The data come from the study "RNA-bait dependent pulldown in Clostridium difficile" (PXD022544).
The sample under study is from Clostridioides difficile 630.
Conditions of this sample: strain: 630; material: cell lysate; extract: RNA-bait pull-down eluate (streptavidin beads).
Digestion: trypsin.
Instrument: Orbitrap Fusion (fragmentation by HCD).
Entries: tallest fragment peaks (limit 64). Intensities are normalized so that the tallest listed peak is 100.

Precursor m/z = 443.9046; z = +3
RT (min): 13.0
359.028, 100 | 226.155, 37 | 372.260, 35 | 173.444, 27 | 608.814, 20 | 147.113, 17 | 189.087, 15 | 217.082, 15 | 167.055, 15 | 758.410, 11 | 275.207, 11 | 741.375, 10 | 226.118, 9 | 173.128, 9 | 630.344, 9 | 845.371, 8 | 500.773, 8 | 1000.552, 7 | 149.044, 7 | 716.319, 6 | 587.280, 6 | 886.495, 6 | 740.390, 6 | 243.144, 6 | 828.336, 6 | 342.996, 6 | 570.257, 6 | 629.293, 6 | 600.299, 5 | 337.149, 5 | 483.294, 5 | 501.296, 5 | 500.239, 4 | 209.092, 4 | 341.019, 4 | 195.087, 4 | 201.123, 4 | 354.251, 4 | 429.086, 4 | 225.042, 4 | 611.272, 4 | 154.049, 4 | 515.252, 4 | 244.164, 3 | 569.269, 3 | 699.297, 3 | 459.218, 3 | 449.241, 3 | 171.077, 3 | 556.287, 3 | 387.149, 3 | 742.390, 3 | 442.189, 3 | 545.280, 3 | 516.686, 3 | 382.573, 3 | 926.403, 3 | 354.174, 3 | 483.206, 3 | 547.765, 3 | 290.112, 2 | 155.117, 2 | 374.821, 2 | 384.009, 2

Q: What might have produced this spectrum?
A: ISENKQEEPKK (almost certain, 99%)

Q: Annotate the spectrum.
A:
147.113 y(1)
173.128 a(2)
201.123 b(2)
275.207 y(2)
354.251 y(3)-H2O
372.260 y(3)
387.149 int QEE
459.218 int SENK
483.294 y(4)-H2O
500.773 y(8)^2+
501.296 y(4)
556.287 y(9)-H2O^2+
600.299 y(10)-NH3^2+
608.814 y(10)^2+
630.344 y(5)
740.390 y(6)-H2O
741.375 y(6)-NH3
758.410 y(6)
886.495 y(7)
1000.552 y(8)

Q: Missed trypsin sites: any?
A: The peptide has 2, after K5 and K10.

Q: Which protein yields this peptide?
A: Stage 0 sporulation protein J, site-specific DNA-binding protein (spo0J, Q181S3), residues 224 to 234.

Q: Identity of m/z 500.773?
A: m/z 500.773, ion y(8)^2+, the last 8 residues (NKQEEPKK), charge 2+.